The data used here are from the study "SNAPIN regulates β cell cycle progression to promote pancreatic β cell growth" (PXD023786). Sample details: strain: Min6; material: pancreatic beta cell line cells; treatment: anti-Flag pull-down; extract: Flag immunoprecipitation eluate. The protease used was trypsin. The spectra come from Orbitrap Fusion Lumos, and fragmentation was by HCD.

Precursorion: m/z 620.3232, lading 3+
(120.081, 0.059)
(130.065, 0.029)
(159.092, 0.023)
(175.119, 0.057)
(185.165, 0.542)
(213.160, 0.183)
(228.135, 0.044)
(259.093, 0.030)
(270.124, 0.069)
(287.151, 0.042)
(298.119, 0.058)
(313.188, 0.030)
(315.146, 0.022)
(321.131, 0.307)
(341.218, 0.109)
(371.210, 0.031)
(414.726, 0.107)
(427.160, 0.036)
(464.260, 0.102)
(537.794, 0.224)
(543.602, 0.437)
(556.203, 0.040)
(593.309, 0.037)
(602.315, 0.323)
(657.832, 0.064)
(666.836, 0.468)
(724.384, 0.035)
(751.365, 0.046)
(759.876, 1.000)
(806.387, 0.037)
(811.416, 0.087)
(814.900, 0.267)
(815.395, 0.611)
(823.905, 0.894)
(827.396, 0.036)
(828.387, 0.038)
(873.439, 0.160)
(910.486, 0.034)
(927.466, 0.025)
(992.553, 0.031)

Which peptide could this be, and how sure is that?
LVQWEEFVSGQPQRR
Reliability: almost certain, 99%

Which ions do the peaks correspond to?
y12^2 759.876
y13^2 823.905
y13-17^2 815.395
a2 185.165
y11^2 666.836
y10^2 602.315
y13-18^2 814.900
y9^2 537.794
b2 213.160
y14^2 873.439
b3 341.218
y7^2 414.726
y8^2 464.260
y7-17 811.416
y11-18^2 657.832
immonium F 120.081
y1 175.119
y12-17^2 751.365
internal VQ 228.135
internal QW-28 287.151
y10-18^2 593.309
y6-17 724.384
y8-17 910.486
y6^2 371.210
internal EE 259.093
immonium W 159.092
internal QW 315.146

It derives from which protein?
Biogenesis of lysosome-related organelles complex 1 subunit 5 (Bloc1s5, Q8R015), residues 140 to 154.